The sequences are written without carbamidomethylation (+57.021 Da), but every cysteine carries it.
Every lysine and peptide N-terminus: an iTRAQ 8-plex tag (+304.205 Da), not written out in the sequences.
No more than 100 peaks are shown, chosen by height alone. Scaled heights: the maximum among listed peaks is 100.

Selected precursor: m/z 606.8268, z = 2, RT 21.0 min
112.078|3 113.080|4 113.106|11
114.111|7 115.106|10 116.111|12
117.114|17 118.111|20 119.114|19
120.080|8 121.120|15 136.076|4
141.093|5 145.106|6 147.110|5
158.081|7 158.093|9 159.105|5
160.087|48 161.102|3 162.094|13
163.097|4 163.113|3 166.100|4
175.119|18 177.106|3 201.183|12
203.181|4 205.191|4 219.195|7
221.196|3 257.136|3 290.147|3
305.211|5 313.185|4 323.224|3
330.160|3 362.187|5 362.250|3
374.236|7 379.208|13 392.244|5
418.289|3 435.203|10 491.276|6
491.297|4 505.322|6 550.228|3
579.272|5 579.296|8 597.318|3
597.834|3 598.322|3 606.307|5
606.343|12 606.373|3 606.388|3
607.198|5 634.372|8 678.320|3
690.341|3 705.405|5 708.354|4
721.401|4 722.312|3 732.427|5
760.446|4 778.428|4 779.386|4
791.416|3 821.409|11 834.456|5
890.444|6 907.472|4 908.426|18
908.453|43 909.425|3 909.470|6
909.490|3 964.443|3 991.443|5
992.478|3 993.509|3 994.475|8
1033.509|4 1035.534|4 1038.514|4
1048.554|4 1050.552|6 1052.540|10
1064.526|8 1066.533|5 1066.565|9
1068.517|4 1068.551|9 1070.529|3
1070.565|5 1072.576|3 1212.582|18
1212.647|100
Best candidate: SLEAEGFR
Estimated probability: 0.99
Elemental formula: C46[13C]7H85N14[15N]O17
Mass error: -5.2 ppm
Explained intensity: 40%
Bond coverage: 6 of 7
Source protein: Cysteine desulfurase (Nfs1, Q9Z1J3)
Protein positions: 167-174
Protein's organism: Mus musculus
Measured neutral mass: 1211.639 Da
Residues the ladder does not order: G6-F7
Peak identities:
mz,ion
1212.647,precursor
118.111,tag reporter
119.114,tag reporter
175.119,y1
117.114,tag reporter
121.120,tag reporter
379.208,y3
116.111,tag reporter
113.106,tag reporter
821.409,y7
115.106,tag reporter
158.093,y1-NH3
634.372,b3
579.296,y5
114.111,tag reporter
505.322,b2
362.187,y3-NH3
392.244,b1
834.456,b5
705.405,b4
305.211,tag ion
598.322,precursor-NH3²⁺
597.834,precursor-H2O²⁺
290.147,y5²⁺

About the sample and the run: Derived from Mus musculus. The sample: material: cultured fibroblast cells; time: 24 h treatment; medium: DMEM with 10% fetal bovine serum; mixed in run: normal NIH-3T3 and Ras-transformed NIH-3T3 cells treated with vehicle (DMSO), geldanamycin, PU-H71 or pochoxime A. The protease used was trypsin. MS used: TripleTOF 5600.